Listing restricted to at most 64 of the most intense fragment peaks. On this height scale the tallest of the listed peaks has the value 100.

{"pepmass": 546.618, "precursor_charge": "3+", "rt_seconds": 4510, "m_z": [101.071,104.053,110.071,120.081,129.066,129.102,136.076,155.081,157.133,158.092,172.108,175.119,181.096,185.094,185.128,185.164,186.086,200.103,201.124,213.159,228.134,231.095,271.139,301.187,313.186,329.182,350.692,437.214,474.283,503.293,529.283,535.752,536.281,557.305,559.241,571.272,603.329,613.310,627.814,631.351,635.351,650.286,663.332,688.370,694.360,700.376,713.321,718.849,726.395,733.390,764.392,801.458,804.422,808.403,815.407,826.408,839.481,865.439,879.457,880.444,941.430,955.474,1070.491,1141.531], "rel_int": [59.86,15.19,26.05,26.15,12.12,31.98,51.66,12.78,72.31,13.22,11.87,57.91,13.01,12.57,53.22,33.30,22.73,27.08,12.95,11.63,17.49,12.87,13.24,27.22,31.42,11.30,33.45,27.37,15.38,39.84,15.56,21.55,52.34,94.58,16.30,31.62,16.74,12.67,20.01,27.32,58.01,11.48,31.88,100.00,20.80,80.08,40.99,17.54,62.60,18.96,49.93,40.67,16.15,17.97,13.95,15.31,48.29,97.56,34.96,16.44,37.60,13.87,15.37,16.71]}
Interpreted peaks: 175.119: y1, 557.305: y5, 694.360: y6, 808.403: y7, 955.474: y8, 1070.491: y9, 535.752: y9++, 1141.531: y10, 571.272: y10++, 627.814: y11++, 663.332: y12++, 185.128: b2, 313.186: b3, 158.092: y1-NH3, 718.849: y13-NH3++, 157.133: a2, 271.139: int. AQA, 101.071: immonium Q, 110.071: immonium H, 120.081: immonium F
Putative IDs:
1. LAQALADFNHPGLDR (0.99)
PTMs: none
Elemental formula: C72H112N22O22
Share of listed intensity explained: 33%
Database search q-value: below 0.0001
Neutral mass: 1636.832 Da
Residues the ladder does not order: L1-A2, P11-D14
Probably co-isolated: AGVTEVVFDR [z=2] - 129.066: b2, 228.134: b3, 329.182: b4, 437.214: y3, 536.281: y4, 635.351: y5, 764.392: y6, 865.439: y7

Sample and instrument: Proteolysis: trypsin. Note that the data were acquired on Orbitrap Exploris 480 with HCD fragmentation.